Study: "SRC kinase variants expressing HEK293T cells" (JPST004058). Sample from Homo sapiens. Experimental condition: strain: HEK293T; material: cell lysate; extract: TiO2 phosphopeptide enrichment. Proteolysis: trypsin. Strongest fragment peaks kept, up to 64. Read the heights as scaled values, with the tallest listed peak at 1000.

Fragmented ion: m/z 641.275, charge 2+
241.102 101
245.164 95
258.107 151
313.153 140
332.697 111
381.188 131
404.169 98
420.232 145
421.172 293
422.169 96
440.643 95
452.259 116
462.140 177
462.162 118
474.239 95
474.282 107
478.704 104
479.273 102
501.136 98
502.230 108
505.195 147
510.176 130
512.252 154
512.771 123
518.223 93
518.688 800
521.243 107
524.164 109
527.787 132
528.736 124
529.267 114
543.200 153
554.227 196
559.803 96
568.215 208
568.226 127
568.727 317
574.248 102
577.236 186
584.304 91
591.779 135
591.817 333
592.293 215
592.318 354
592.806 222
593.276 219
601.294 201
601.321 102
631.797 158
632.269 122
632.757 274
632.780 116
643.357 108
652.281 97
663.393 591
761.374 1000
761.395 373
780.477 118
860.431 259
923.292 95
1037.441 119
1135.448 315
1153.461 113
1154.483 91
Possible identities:
1) KGNY[Phospho]HY[Phospho]LVK: very likely, 95%
Modified residues: phosphorylation on Y4 and phosphorylation on Y6
Calculated monoisotopic mass: 1280.5356 Da
Backbone bonds with an ion: 5 of 8
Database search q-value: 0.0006
Source protein: Chromodomain-helicase-DNA-binding protein 3 (CHD3, Q12873)
Annotation: 462.140 (b6++), 510.176 (b7-NH3++), 518.688 (b7++), 543.200 (b4), 568.226 (b8++), 568.727 (y8-NH3++), 577.236 (y8++), 592.293 (precursor-H3PO4++), 632.269 (precursor-H2O++), 632.757 (precursor-NH3++), 923.292 (b6), 1135.448 (b8), 1153.461 (y8)